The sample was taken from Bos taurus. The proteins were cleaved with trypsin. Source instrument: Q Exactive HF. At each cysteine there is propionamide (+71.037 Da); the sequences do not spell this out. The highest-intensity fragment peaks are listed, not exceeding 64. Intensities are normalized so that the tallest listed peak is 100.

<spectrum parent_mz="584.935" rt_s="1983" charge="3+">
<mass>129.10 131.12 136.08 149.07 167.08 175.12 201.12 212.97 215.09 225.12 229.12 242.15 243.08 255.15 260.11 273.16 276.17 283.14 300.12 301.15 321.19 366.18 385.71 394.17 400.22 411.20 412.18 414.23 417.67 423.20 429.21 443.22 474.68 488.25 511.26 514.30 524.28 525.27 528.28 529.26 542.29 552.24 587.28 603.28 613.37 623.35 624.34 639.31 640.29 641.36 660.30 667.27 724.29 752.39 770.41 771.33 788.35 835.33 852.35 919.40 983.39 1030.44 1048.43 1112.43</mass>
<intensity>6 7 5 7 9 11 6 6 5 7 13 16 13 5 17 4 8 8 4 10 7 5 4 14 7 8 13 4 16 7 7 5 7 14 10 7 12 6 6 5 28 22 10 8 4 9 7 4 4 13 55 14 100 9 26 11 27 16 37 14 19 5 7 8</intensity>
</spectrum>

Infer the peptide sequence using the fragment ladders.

Since the precursor at m/z 584.935 has charge 3+, its neutral mass is 1751.783 Da.

y ladder from the C-terminus, baseline water + proton = 19.018:
y1 175.12: +156.10 = R
y2 276.17: +101.05 = T
y3 423.20: +147.03 = M(+15.99)
y4 552.24: +129.04 = E
y5 667.27: +115.03 = D
y6 724.29: +57.02 = G
y7 852.35: +128.06 = Q
y8 983.39: +131.04 = M
y9 1112.43: +129.04 = E
Delta (MH+ - last y): 640.36 = residues left unassigned

b series read N-terminus first; origin at a proton (1.007):
b2 242.15: +241.14 = possibly L/I + Q (order not shown)
b 443.22: +201.07 = possibly N + S (order not shown)
b 542.29: +99.07 = V
b 641.36: +99.07 = V
b 770.41: +129.05 = E

Combined: [gap 241.14][gap 201.07]VVEMQGDEM(ox)TR. These steps give only the mass of each gap.

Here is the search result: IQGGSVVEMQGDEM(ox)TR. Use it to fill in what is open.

IQ weighs 241.143, for the gap of 241.14.
GGS weighs 201.075, for the gap of 201.07.
Calculated mass 1751.782 Da; observed 1751.783 Da.

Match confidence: almost certain, 99%
Assignments: 724.29 (y6); 660.30 (y6-CH4SO); 852.35 (y7); 542.29 (b6); 788.35 (y7-CH4SO); 770.41 (b8); 552.24 (y4); 983.39 (y8); 260.11 (internal MQ); 835.33 (y7-NH3); 417.67 (y7-H2O^2+); 242.15 (b2); 667.27 (y5); 488.25 (y4-CH4SO); 229.12 (internal VE); 641.36 (b7); 524.28 (b6-H2O); 175.12 (y1); 301.15 (internal GGSV); 752.39 (b8-H2O); 623.35 (b7-H2O); 1112.43 (y9); 276.17 (y2); 1048.43 (y9-CH4SO); 514.30 (a6); 624.34 (b7-NH3); 225.12 (b2-NH3); 423.20 (y3); 525.27 (b6-NH3); 201.12 (internal VE-CO); 443.22 (b5); 613.37 (a7)